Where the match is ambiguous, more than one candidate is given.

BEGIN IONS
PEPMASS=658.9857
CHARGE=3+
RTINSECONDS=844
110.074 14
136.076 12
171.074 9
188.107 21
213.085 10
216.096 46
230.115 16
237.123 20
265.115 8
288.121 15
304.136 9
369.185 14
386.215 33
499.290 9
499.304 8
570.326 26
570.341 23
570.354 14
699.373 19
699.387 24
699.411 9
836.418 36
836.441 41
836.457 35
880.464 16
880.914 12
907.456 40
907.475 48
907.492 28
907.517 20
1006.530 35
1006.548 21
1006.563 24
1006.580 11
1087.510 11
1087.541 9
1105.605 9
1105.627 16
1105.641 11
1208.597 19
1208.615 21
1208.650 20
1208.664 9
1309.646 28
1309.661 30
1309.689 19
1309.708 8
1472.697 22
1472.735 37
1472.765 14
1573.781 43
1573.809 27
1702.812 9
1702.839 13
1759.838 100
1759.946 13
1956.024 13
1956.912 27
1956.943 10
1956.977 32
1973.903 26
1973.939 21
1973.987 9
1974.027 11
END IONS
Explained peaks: 110.074 immonium H, 136.076 immonium Y, 188.107 a2, 216.096 b2, 237.123 int(TY-28), 265.115 int(TY), 288.121 int(TGE), 304.136 int(TCV), 369.185 y3-17, 386.215 y3, 499.304 y4, 570.341 y5, 699.373 y6, 836.441 y7, 907.475 y8, 1006.548 y9, 1105.605 y10, 1208.615 y11, 1309.661 y12, 1472.735 y13, 1573.781 y14, 1702.812 y15, 1759.838 y16
Candidate: NTGETYTCVVAHEALPNR
Reliability: near certain
Runners-up: none
Mods: none | Calculated monoisotopic mass: 1973.9265 Da | Precursor error: +4.4 ppm | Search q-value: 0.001 | From protein: Immunoglobulin heavy constant mu (IGHM, P01871) | Protein positions: 406-423 | Taxon: Homo sapiens

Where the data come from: Species: Homo sapiens. Conditions of this sample: run type: fraction series; strain: IHW09072; material: HLA-homozygous B lymphoblastoid cells; medium: RPMI with 15% fetal bovine serum and sodium pyruvate; extract: HLA-DQ-bound peptides (SPVL3 antibody affinity eluate); fraction: RP-HPLC fraction 20. The analysis was done without digesting the sample with a protease. Instrument used: TripleTOF 5600.